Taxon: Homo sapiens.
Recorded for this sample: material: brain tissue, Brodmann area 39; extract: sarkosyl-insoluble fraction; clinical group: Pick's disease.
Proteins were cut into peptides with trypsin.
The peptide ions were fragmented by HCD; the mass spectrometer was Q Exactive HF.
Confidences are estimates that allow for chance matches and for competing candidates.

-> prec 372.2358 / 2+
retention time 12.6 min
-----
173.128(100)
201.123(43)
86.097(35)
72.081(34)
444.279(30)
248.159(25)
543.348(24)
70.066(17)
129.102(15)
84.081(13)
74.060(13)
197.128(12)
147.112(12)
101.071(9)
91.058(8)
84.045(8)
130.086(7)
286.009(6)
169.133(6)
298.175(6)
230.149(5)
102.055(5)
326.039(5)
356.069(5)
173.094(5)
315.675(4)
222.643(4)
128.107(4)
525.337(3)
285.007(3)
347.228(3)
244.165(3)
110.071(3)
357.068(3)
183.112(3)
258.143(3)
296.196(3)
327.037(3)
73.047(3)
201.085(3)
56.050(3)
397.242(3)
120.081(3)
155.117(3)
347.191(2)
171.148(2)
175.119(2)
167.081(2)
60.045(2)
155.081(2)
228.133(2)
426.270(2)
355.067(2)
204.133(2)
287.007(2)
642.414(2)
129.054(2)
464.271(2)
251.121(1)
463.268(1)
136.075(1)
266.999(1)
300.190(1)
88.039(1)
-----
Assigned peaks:
147.112: y1 +K
248.159: y2 +T
347.228: y3 +V
444.279: y4 +P
222.643: y4²⁺
543.348: y5 +V
642.414: y6 +V
201.123: b2 +TV
300.190: b3 +V
397.242: b4 +P
129.102: y1-H2O
130.086: y1-NH3
230.149: y2-H2O
426.270: y4-H2O
525.337: y5-H2O
183.112: b2-H2O
74.060: a1
173.128: a2
169.133: internal-VP-CO
197.128: internal-VP
296.196: internal-VVP
298.175: internal-PVT
70.066: immonium P
72.081: immonium V
84.081: immonium K-NH3
Call: TVVPVTK - 0.99
Mods: none
Molecular formula: C34H62N8O10
Error: -2.5 ppm
Matched intensity: 71%
Cleavages seen: 6 of 6
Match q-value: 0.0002
Protein: Ketimine reductase mu-crystallin (CRYM, Q14894)
Residues: 48-54
Organism: Homo sapiens
Neutral mass: 742.457 Da
Stretches of unproven order: none